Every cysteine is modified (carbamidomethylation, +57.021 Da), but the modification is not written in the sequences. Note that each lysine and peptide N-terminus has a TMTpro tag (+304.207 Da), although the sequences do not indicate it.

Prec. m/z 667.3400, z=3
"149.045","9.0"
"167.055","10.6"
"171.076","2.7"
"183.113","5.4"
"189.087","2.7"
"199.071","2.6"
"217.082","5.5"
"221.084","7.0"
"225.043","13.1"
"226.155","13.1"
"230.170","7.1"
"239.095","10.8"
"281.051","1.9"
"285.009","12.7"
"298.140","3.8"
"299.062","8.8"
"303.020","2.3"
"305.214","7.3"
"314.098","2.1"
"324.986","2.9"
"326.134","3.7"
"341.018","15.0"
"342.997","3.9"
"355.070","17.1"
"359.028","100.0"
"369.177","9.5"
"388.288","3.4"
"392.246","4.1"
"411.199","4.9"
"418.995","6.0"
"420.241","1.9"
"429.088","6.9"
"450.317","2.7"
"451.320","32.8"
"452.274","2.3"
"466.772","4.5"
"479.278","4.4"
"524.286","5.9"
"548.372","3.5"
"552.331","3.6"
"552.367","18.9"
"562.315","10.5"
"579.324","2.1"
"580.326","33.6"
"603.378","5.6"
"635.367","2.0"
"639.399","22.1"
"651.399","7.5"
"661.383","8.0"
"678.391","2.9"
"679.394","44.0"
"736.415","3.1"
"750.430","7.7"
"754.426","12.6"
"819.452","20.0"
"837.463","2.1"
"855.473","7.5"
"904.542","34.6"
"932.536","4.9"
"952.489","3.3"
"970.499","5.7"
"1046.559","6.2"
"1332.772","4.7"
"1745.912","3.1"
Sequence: SSTVAS[Phospho]LDTDSTK
P(correct): 99%
Formula: C68[13C]14H141N16[15N]4O34P
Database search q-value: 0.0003
Protein's organism: Mus musculus
Measured neutral mass: 1998.998 Da
Annotated peaks:
305.214 tag ion
392.246 b1
451.320 y1
479.278 b2
552.331 a3
552.367 y2
562.315 b3-18
580.326 b3
639.399 y3
651.399 a4
661.383 b4-18
679.394 b4
736.415 y4-18
750.430 b5
754.426 y4
819.452 b6-98
837.463 y5-18
855.473 y5
932.536 b7-98
952.489 y6-18
970.499 y6

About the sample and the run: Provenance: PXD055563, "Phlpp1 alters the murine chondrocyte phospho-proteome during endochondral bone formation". Source species: Mus musculus. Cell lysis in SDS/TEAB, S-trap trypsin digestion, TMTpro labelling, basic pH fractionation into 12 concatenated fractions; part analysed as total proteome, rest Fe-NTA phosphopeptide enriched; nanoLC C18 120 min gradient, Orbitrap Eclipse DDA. The sample was digested using trypsin.